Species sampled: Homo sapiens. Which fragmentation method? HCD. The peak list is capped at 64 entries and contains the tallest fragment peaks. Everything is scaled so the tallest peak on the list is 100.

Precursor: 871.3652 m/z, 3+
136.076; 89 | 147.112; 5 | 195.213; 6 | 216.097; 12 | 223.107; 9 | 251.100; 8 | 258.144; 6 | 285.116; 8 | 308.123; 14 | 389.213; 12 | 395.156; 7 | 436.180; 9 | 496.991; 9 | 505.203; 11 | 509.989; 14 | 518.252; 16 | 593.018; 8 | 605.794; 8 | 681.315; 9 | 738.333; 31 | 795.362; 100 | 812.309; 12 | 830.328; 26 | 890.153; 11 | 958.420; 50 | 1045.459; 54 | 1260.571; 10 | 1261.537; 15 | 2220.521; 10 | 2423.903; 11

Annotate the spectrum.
{"136.076": "immonium Y", "147.112": "y1", "216.097": "internal QS", "223.107": "internal YS-CO", "251.100": "internal YS", "258.144": "y2-NH3", "308.123": "b3", "389.213": "y3", "395.156": "b4", "436.180": "internal SYGQ", "518.252": "y4", "681.315": "y5", "738.333": "y6", "795.362": "y7", "812.309": "b8-H2O", "830.328": "b8", "958.420": "y8", "1045.459": "y9", "1260.571": "y11"}

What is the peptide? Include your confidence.
- SGYSSYGQSQSGYSQSYGGYENQK	high

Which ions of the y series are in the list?
y1, y3, y4, y5, y6, y7, y8, y9 and y11.

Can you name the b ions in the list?
b3, b4 and b8.